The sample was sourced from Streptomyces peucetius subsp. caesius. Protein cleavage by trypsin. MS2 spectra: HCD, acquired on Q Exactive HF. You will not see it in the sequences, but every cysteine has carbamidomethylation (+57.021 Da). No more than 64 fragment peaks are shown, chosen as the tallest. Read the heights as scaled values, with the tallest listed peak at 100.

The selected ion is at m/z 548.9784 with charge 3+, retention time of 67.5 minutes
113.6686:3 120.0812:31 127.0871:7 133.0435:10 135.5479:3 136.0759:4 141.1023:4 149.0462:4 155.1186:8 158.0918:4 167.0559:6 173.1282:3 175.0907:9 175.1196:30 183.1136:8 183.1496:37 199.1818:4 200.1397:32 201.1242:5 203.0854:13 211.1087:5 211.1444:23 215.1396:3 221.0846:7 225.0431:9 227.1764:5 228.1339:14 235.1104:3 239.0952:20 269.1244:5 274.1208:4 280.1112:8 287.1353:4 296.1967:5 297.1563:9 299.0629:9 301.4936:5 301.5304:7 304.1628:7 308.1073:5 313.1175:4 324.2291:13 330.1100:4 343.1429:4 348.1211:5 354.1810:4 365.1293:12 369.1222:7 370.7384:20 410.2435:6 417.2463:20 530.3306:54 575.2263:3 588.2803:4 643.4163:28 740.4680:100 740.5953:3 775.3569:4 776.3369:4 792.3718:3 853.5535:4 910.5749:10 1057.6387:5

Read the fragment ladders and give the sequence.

With m/z 548.9784 and charge 3+, the precursor has a neutral mass of 1643.913 Da.

y ladder from the C-terminus, baseline water + proton = 19.018:
y1 175.1196: +156.1018 = R
y2 304.1628: +129.0432 = E
y3 417.2463: +113.0835 = L/I
y4 530.3306: +113.0843 = L/I
y5 643.4163: +113.0857 = L/I
y6 740.4680: +97.0517 = P
y7 853.5535: +113.0855 = L/I
y8 910.5749: +57.0214 = G
y9 1057.6387: +147.0638 = F
From the last y ion to the intact peptide (MH+): 587.28 = a gap (residues unknown)

b ladder, read from the N-terminal end, beginning with a proton (1.007):
b2 228.1339: +227.1266 = a mass that would fit A + R, or L/I + N, or Q + V
b 588.2803: +360.1464 = a gap (residues unknown)
b 792.3718: +204.0915 = a mass that would fit F + G

What the steps support is [227.1266 Da][360.1464 Da]FGLPLLLER; they leave the rest open. Leu and Ile weigh the same, so both are written L.

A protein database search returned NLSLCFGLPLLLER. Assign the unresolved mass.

Gap 227.1266 -> NL (227.127)
Gap 360.1464 -> SLC(+57.02) (360.147)
Peptide mass: 1643.907 Da (calculated).

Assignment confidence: 0.99
Fragment ions: 120.0812 imm(F), 133.0435 imm(C(cam)), 158.0918 y1-NH3, 173.1282 int(LS-CO), 175.1196 y1, 183.1136 int(LS-H2O), 183.1496 int(LP-CO), 199.1818 int(LL-CO), 200.1397 a2, 201.1242 int(LS), 211.1087 b2-NH3, 211.1444 int(LP), 227.1764 int(LL), 228.1339 b2, 274.1208 int(LC), 280.1112 int(CF-CO), 287.1353 y2-NH3, 297.1563 b3-H2O, 304.1628 y2, 308.1073 int(CF), 324.2291 int(LPL), 365.1293 int(CFG), 370.7384 y6++, 410.2435 b4-H2O, 417.2463 y3, 530.3306 y4, 588.2803 b5, 643.4163 y5, 740.4680 y6, 792.3718 b7, 853.5535 y7, 910.5749 y8, 1057.6387 y9